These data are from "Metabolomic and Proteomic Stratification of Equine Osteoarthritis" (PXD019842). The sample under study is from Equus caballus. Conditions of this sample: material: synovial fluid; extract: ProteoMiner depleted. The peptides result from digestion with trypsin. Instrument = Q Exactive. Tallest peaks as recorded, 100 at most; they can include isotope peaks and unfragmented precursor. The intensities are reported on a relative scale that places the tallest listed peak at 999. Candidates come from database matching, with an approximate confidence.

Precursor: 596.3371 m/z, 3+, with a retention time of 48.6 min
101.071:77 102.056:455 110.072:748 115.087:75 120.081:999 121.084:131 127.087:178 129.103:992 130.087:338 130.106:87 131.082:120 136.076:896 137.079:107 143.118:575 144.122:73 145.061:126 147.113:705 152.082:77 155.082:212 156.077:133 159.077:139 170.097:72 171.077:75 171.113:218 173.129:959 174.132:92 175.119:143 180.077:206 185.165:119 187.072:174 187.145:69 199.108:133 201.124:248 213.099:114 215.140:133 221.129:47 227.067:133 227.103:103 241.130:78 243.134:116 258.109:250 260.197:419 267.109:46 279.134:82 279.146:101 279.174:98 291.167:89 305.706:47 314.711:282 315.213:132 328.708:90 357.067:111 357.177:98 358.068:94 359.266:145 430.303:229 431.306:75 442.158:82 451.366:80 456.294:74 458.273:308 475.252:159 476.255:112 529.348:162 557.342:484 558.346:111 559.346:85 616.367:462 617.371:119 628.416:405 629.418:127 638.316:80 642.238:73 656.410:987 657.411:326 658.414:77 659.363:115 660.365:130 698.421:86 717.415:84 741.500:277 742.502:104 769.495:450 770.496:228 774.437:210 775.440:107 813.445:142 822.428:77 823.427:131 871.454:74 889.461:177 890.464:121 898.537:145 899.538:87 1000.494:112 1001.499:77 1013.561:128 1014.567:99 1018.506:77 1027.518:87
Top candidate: SLTRVVIEDGTGEAVLK 0.99
Chemical formula: C77H135N21O27
Calculated monoisotopic mass: 1785.9836 Da
Intensity explained: 57%
Bonds covered: 13 of 16
Source protein: Complement C3 (C3, A0A9L0RG95)
Position in protein: 360-376
Observed mass: 1785.989 Da
Stretches of unproven order: S1-L2, T3-R4, G12-E13
Peak labels:
immonium E 102.056
y1-H2O 129.103
y1-NH3 130.087
y1-H2O isotope 130.106
y1 147.113
a2 173.129
a2 isotope 174.132
b2 201.124
b4-NH3^2+ 221.129
internal GEA 258.109
y2 260.197
b5^2+ 279.174
b6^2+ 328.708
internal GEAV 357.177
y3 359.266
y4 430.303
y4 isotope 431.306
internal TRVV 456.294
b4 458.273
a5 529.348
b5 557.342
b5 isotope 558.346
b5 2nd isotope 559.346
y6 616.367
y6 isotope 617.371
a6 628.416
a6 isotope 629.418
b6 656.410
b6 isotope 657.411
b6 2nd isotope 658.414
y7 717.415
a7 741.500
a7 isotope 742.502
b7 769.495
b7 isotope 770.496
y8 774.437
y8 isotope 775.440
y9-H2O 871.454
y9 889.461
y9 isotope 890.464
b8 898.537
b8 isotope 899.538
y10-H2O 1000.494
y10-H2O isotope 1001.499
b9 1013.561
b9 isotope 1014.567
y10 1018.506